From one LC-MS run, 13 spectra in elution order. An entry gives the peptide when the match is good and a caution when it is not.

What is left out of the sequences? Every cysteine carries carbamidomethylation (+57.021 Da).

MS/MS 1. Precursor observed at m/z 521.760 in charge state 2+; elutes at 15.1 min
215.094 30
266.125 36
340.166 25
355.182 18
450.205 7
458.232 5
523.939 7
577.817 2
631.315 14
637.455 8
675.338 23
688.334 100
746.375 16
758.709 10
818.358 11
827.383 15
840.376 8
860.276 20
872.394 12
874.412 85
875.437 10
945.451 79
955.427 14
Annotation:
| m/z | ion |
|---|---|
| 631.315 | y(6) |
| 688.334 | y(7) +G |
| 874.412 | y(8) +W |
| 945.451 | y(9) +A |
Likeliest peptide: PAWGEAAGQR
Est. probability: 0.90
Explained intensity: 50%
Species: Chlamydomonas reinhardtii

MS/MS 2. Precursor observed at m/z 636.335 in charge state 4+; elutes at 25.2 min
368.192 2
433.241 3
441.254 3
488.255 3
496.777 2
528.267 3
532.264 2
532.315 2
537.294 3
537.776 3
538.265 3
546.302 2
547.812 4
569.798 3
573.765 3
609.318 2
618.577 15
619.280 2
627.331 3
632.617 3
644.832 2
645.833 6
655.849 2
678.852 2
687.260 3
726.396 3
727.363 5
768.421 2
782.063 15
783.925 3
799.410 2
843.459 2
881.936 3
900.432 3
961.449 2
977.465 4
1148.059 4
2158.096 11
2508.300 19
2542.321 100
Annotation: -
Likeliest peptide: no reliable match

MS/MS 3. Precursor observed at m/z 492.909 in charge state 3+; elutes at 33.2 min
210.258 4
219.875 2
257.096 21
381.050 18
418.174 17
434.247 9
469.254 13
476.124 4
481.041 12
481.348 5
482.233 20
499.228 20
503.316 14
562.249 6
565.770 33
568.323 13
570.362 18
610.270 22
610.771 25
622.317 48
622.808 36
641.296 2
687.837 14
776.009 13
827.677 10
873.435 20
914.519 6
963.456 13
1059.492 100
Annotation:
| m/z | ion |
|---|---|
| 469.254 | y(5) |
| 568.323 | y(6) +V |
| 565.770 | y(10) 2+ |
| 622.317 | y(11) 2+ +L |
| 687.837 | y(12) 2+ +M |
| 499.228 | DFHV internal |
Likeliest peptide: TMLYDFHVAHGGK with an M+1 precursor
Est. probability: 0.90
Explained intensity: 26%
Species: Chlamydomonas reinhardtii

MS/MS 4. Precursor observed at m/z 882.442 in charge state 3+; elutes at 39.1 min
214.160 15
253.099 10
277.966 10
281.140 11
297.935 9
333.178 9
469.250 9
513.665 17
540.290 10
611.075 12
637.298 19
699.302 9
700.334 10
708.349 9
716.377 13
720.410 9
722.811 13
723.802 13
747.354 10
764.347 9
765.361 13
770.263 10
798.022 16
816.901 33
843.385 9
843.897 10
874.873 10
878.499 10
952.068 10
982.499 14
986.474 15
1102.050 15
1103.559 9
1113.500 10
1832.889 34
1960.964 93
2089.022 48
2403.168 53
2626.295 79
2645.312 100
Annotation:
| m/z | ion |
|---|---|
| 333.178 | y(3) +DAK |
| 816.901 | y(15) 2+ |
| 1832.889 | y(17) +SI |
| 1960.964 | y(18) +Q |
| 1102.050 | y(20) 2+ +LQ[Deamidated] |
| 2645.312 | prec |
Likeliest peptide: QISNLQ[Deamidated]QSISDAEQRGEN[Deamidated]ALKDAK
Est. probability: 0.10
Close rivals: QISNLQQ[Deamidated]SISDAEQRGEN[Deamidated]ALKDAK (confidence 0.10); QISNLQ[Deamidated]QSISDAEQ[Deamidated]RGENALKDAK (confidence 0.05); QISNLQQ[Deamidated]SISDAEQ[Deamidated]RGENALKDAK (confidence 0.05)
The fragments leave the site open.

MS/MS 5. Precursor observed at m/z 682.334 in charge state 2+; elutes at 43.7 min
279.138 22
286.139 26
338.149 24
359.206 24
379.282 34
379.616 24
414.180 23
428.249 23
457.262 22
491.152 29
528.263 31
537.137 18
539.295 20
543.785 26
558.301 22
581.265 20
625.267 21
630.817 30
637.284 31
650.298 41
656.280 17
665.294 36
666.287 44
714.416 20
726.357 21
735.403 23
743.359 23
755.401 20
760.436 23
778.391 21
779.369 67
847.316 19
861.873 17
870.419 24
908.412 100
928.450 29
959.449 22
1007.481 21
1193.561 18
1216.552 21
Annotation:
| m/z | ion |
|---|---|
| 666.287 | y(5) |
| 779.369 | y(6) +I |
| 908.412 | y(7) +E |
| 1007.481 | y(8) +V |
| 286.139 | VAD internal |
Likeliest peptide: AVADVEIDFNN[Deamidated]R
Est. probability: 0.60
Close rivals: AVADVEIDFN[Deamidated]NR (confidence 0.25)
The fragments leave the site open.
Species: Chlamydomonas reinhardtii

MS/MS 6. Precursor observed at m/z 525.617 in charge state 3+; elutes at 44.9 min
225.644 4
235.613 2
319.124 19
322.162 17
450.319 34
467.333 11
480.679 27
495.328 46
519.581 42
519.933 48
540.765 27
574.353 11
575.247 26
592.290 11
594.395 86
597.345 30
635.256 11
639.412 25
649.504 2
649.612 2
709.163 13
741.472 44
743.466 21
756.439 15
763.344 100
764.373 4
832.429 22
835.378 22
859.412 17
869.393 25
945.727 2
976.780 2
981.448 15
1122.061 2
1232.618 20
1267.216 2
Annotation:
| m/z | ion |
|---|---|
| 763.344 | y(7) |
| 981.448 | y(9) +FA |
| 540.765 | y(10) 2+ +V |
| 495.328 | b(5) |
| 594.395 | b(6) +V |
| 467.333 | a(5) |
Likeliest peptide: KGPLVVFAN[Deamidated]DEGISK
Est. probability: 0.40

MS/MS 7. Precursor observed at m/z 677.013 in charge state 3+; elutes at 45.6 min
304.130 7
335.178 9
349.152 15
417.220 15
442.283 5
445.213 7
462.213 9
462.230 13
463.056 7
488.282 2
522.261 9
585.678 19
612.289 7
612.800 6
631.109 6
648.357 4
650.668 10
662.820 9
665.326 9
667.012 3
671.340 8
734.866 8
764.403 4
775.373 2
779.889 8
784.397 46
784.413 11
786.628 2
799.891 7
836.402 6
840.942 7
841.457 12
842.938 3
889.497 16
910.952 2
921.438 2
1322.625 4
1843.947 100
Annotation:
| m/z | ion |
|---|---|
| 648.357 | y(6) |
| 889.497 | y(8) +QL |
| 784.397 | y(14) 2+ |
| 840.942 | y(15) 2+ +L |
| 1843.947 | y(16) +Y |
| 349.152 | b(3) +GQY |
| 462.230 | b(4) +L |
| 734.866 | b(13) 2+ |
| 445.213 | b(4)-NH3 |
| 671.340 | prec-NH3 3+ |
Likeliest peptide: GQYLPDVTHEQLSTDVVK
Est. probability: 0.90
Explained intensity: 53%
Species: Chlamydomonas reinhardtii
Specificity: one end was not made by the enzyme

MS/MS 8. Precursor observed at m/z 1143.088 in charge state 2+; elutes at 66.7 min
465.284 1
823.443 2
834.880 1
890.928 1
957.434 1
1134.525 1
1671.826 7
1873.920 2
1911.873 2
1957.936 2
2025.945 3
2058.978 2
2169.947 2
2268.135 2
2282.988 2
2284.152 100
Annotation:
| m/z | ion |
|---|---|
| 1957.936 | y(17) |
| 2058.978 | y(18) +T |
| 465.284 | b(4) |
| 823.443 | b(7) +PNF |
| 834.880 | b(15) 2+ |
| 2025.945 | b(18) +IML |
Likeliest peptide: IITHPNFN[Deamidated]GNTLDN[Deamidated]DIMLIK
Est. probability: 0.40
Close rivals: IITHPNFN[Deamidated]GN[Deamidated]TLDNDIMLIK (confidence 0.30); IITHPNFNGN[Deamidated]TLDN[Deamidated]DIMLIK (confidence 0.10)
The fragments leave the site open.

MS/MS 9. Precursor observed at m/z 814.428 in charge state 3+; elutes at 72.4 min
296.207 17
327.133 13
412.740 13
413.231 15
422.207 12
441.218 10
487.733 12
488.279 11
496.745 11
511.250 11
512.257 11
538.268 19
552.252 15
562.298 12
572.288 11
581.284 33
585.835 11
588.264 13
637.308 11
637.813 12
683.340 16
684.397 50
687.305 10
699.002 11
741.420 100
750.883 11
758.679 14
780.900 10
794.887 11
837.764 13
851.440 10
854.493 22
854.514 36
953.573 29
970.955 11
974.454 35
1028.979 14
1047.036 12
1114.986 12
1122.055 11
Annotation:
| m/z | ion |
|---|---|
| 488.279 | y(4) |
| 684.397 | y(6) +PV |
| 741.420 | y(7) +G |
| 854.514 | y(8) +I |
| 953.573 | y(9) +V |
| 511.250 | b(6) |
| 683.340 | b(8) +AT |
| 422.207 | b(5)-H2O |
Likeliest peptide: AEPAAAATTDAGFVSQVIGPVVDVR
Est. probability: 0.90
Explained intensity: 37%
Species: Chlamydomonas reinhardtii
Specificity: one end was not made by the enzyme

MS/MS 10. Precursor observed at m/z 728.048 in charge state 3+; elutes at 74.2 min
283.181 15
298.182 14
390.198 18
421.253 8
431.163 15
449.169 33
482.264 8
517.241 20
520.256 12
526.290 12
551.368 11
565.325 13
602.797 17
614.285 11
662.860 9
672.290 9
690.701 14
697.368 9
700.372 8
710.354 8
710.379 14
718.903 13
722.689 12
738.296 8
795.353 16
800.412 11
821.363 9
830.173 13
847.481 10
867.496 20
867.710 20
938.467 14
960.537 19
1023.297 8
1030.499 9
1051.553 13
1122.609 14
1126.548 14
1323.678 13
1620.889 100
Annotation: -
Likeliest peptide: unidentified

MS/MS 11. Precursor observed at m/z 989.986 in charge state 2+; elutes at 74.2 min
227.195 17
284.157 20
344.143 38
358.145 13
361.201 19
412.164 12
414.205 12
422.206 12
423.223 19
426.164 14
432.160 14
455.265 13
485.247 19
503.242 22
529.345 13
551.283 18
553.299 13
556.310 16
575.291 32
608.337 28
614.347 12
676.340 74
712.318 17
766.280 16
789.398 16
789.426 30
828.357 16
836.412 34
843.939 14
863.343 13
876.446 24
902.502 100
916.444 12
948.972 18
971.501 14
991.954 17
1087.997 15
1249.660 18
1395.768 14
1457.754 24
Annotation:
| m/z | ion |
|---|---|
| 361.201 | y(2) +WR |
| 575.291 | y(4) +DV |
| 676.340 | y(5) +T |
| 789.426 | y(6) +L |
| 902.502 | y(7) +L |
| 1249.660 | y(10) +SM[Oxidation]L |
| 712.318 | b(7)-H2O |
| 344.143 | LDD internal |
Likeliest peptide: EVLDDSASM[Oxidation]LLLTDVWR
Est. probability: 0.85
Explained intensity: 38%
Species: Chlamydomonas reinhardtii
Specificity: one end was not made by the enzyme

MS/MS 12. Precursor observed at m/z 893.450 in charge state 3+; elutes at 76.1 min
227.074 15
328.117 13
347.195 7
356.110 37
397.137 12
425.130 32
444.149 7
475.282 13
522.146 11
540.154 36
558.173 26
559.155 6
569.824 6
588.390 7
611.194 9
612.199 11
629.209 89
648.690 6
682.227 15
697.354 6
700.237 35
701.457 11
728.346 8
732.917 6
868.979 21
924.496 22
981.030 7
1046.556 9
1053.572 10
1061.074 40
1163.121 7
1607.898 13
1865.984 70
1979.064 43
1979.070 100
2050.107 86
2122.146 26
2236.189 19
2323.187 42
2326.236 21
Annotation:
| m/z | ion |
|---|---|
| 347.195 | y(3) +EAK |
| 475.282 | y(4) +K |
| 701.457 | y(6) +LI |
| 1607.898 | y(14) |
| 868.979 | y(15) 2+ +E |
| 1865.984 | y(16) +E |
| 1979.070 | y(17) +I |
| 2050.107 | y(18) +A |
| 1061.074 | y(19) 2+ +A |
| 2236.189 | y(20) +D |
| 2323.187 | y(21) +S |
| 356.110 | b(3) +EN[Ammonia-loss]E |
| 558.173 | b(5) +SD |
| 629.209 | b(6) +A |
| 700.237 | b(7) +A |
| 924.496 | y(16)-H2O 2+ |
| 981.030 | y(17)-H2O 2+ |
| 425.130 | b(4)-H2O |
| 540.154 | b(5)-H2O |
| 611.194 | b(6)-H2O |
| 682.227 | b(7)-H2O |
| 328.117 | a(3) |
Likeliest peptide: EN[Ammonia-loss]ESDAAIEEVLDAHLEELIKEAK
Est. probability: 0.40

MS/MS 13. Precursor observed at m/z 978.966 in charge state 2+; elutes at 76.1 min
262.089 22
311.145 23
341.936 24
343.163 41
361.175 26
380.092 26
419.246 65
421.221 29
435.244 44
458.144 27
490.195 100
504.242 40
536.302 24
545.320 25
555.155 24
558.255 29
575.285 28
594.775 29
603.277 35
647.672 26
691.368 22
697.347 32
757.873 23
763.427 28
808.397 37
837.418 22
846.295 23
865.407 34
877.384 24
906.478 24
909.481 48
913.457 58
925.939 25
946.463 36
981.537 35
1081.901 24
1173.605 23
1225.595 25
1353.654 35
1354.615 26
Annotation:
| m/z | ion |
|---|---|
| 419.246 | y(3) +LMR |
| 909.481 | y(7) |
| 1353.654 | y(11) |
| 343.163 | b(3) +DLN |
| 490.195 | b(4) +M[Oxidation] |
| 603.277 | b(5) +I |
| 575.285 | a(5) |
| 946.463 | prec-CH4SO 2+ |
Likeliest peptide: DLNM[Oxidation]IEDEAYDLVLMR with an M+1 precursor
Est. probability: 0.30

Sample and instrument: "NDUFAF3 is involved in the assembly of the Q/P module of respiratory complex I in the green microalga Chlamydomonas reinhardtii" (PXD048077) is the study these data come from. Organism(s): Chlamydomonas reinhardtii. The protease used was trypsin. Which instrument? Q Exactive.